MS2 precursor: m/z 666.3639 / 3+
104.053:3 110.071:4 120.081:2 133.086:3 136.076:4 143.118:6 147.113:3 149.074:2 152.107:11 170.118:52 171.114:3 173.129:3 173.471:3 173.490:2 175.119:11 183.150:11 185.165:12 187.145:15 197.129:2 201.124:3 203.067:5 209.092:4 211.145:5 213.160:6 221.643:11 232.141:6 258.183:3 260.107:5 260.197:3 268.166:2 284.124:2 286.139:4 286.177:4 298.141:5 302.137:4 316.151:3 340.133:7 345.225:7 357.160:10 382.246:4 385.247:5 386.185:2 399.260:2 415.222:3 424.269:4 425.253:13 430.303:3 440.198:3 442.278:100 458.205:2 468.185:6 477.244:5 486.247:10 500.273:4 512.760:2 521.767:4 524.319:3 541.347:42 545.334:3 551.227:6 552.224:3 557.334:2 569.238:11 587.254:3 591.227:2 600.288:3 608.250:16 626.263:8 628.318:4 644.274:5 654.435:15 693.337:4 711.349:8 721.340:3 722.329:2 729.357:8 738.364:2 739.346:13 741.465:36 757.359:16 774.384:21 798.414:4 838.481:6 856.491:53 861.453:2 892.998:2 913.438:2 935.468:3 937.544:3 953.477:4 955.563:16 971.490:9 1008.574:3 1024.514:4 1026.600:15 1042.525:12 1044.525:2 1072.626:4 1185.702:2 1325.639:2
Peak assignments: y1+ at 175.12, y2+ at 232.14, y3+ at 345.23, y4+ at 442.28, y4++ at 221.64, y5+ at 541.35, y6+ at 654.44, y7+ at 741.47, y8+ at 856.49, y9+ at 955.56, y10+ at 1026.60, b5+ at 587.25, b6+ at 644.27, b7+ at 757.36, b8+ at 971.49, b8++ at 486.25, b9+ at 1042.53, b9++ at 521.77, y4-H2O+ at 424.27, y4-NH3+ at 425.25, y5-NH3+ at 524.32, y8-H2O+ at 838.48, y9-H2O+ at 937.54, b2-H2O+ at 209.09, b3-H2O+ at 340.13, b5-H2O+ at 569.24, b6-H2O+ at 626.26, b7-H2O+ at 739.35, b8-H2O+ at 953.48, b8-H2O++ at 477.24, b9-H2O+ at 1024.51, b9-H2O++ at 512.76, b12-H2O+ at 1325.64, a7+ at 729.36, GI-CO internal at 143.12, GI internal at 171.11, SL-CO internal at 173.13, PI-CO internal at 183.15, LV-CO internal at 185.17, VP internal at 197.13, SL internal at 201.12, DS internal at 203.07, PI internal at 211.15, LV internal at 213.16, K[+86.0368]A-CO internal at 258.18, MQ internal at 260.11, PIG internal at 268.17, VDS-H2O internal at 284.12, AVD internal at 286.14, K[+86.0368]A internal at 286.18, DSL-H2O internal at 298.14, VDS internal at 302.14, DSL internal at 316.15, PMQ internal at 357.16, GIK[+86.0368] internal at 385.25, IK[+86.0368]A internal at 399.26, VDSL internal at 415.22, PMQT internal at 458.21, K[+86.0368]AVD internal at 500.27, PMQTGI internal at 628.32, M immonium at 104.05
Best candidate: EPMQTGIK[+86.0368]AVDSLVPIGR (0.85); EPMQTGLK[+86.0368]AVDSLVPIGR (0.05)
Leucine and isoleucine cannot be told apart here.
Elemental formula: C87H149N23O28S
Calculated mass: 1996.0663 Da
Matched intensity: 73%
Backbone bonds with an ion: 13 of 17
Measured neutral mass: 1996.070 Da
Order not fixed by the main ion series: E1-T5

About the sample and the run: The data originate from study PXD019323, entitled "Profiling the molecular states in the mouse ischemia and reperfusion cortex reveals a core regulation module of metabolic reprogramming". The analysed material came from Mus musculus. The protease used was trypsin. Which instrument and fragmentation? Q Exactive Plus and HCD.